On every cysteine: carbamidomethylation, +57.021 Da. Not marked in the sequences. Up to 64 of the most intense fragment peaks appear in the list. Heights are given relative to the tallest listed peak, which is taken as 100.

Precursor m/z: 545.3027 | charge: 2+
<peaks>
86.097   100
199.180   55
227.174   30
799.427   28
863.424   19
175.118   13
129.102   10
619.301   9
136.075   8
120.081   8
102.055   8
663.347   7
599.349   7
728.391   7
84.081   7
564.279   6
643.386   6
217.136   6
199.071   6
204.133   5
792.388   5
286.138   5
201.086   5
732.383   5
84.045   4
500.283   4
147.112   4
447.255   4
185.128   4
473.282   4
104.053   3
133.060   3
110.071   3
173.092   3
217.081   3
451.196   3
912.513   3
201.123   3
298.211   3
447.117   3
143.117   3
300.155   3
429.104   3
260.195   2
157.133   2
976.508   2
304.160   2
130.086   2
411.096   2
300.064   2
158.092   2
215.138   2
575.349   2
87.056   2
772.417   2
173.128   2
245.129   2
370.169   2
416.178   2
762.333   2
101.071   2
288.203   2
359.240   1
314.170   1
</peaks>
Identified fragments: 147.11 y1 +K | 204.13 y2 +G | 447.26 y5 +SGV | 619.30 y7 +GD | 732.38 y8 +I | 863.42 y9 +M | 976.51 y10 +L | 227.17 b2 +LL | 129.10 y1-H2O | 130.09 y1-NH3 | 199.18 a2 | 217.14 internal LM-CO | 245.13 internal LM | 286.14 internal IGD | 84.08 K-NH3 immonium | 86.10 L/I immonium | 104.05 M immonium
Peptide candidates: {"LLMIGDSGVGK": "99%"}
Formula: C47H84N12O15S
Theoretical neutral mass: 1088.5900 Da
Mass error: +0.8 ppm
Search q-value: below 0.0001
Residues the ladder does not order: G5-D6, S7-V9

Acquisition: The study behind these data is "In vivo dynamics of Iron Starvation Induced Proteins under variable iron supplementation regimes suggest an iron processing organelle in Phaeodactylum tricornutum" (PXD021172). Organism(s): Phaeodactylum tricornutum. Sample details: material: cells. The protease used was trypsin. MS/MS acquired on Q Exactive Plus.